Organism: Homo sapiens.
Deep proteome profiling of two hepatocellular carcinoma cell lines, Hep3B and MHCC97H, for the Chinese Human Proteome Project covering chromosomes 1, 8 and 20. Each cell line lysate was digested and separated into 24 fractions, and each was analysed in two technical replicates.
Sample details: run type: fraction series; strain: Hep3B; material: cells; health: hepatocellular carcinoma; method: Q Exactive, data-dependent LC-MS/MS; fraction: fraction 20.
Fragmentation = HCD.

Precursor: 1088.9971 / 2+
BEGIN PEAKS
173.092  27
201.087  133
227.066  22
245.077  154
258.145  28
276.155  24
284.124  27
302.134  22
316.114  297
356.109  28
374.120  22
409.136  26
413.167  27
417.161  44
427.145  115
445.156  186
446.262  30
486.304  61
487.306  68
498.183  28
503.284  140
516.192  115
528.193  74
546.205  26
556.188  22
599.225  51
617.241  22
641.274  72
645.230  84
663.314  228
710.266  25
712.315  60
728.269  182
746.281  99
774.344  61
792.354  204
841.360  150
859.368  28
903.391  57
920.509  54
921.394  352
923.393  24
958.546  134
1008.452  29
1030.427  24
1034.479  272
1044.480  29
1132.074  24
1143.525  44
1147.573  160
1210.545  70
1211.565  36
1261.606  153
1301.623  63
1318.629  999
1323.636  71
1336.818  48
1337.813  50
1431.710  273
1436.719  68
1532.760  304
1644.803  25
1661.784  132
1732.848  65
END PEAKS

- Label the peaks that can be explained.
  y(2)	276.155
y(4)	446.262
y(5)	503.284
y(6)	663.314
y(7)	792.354
y(8)	921.394
y(9)	1034.479
y(10)	1147.573
y(11)	1261.606
y(12)	1318.629
y(13)	1431.710
y(14)	1532.760
y(15)	1661.784
y(16)	1732.848
b(2)	201.087
b(3)	316.114
b(4)	445.156
b(5)	516.192
b(6)	645.230
b(7)	746.281
b(8)	859.368
b(10)	1030.427
b(11)	1143.525
y(2)-H2O	258.145
y(7)-H2O	774.344
y(8)-H2O	903.391
y(19)-H2O++	1044.480
b(4)-H2O	427.145
b(5)-H2O	498.183
b(7)-H2O	728.269
b(8)-H2O	841.360
a(2)	173.092
a(4)	417.161
a(6)	617.241
internal-ED-H2O	227.066
internal-ED	245.077
internal-AET-H2O	284.124
internal-AET	302.134
internal-EDE-H2O	356.109
internal-EDE	374.120

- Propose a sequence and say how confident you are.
  AEDEAETIGNLIEEC[Carbamidomethyl]GGLEK, 99%

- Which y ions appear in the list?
  y2, y4, y5, y6, y7, y8, y9, y10, y11, y12, y13, y14, y15 and y16.

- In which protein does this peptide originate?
  Importin subunit alpha-3 (KPNA4, O00629), residues 442 to 461.

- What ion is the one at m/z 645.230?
  The ion at m/z 645.230 is b(6), corresponding to the first 6 residues (AEDEAE), charge 1+.